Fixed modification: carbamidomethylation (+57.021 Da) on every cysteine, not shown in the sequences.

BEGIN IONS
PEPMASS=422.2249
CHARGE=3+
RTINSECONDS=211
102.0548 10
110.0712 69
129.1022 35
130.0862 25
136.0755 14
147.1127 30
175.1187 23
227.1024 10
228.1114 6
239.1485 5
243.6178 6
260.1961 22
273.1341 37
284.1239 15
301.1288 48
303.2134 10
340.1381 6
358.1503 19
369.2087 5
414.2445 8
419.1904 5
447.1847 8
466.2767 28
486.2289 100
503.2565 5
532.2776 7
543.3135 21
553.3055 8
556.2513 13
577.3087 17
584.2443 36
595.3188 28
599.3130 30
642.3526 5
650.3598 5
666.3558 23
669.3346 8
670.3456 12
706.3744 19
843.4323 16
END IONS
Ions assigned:
imm. E	102.0548
imm. Y	136.0755
y1	175.1187
b2-NH3	239.1485
b4++	243.6178
y2	303.2134
y3	466.2767
b4	486.2289
y4-H2O	577.3087
y4	595.3188
b5	599.3130
a6	642.3526
y5	666.3558
b6	670.3456
Best hit: VRDDIAEYKR
Confidence in the match: very high
Chemical formula: C54H89N17O18; Calculated mass: 1263.6571 Da; Error: -3.4 ppm; Bonds covered: 6 of 9; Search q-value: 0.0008; Measured neutral mass: 1263.653 Da; Order not fixed by the main ion series: V1-D4

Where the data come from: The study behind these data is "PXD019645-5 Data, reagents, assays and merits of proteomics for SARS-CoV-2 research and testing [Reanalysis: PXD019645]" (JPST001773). The proteins had been digested by trypsin. Instrument of acquisition: Orbitrap Fusion Lumos.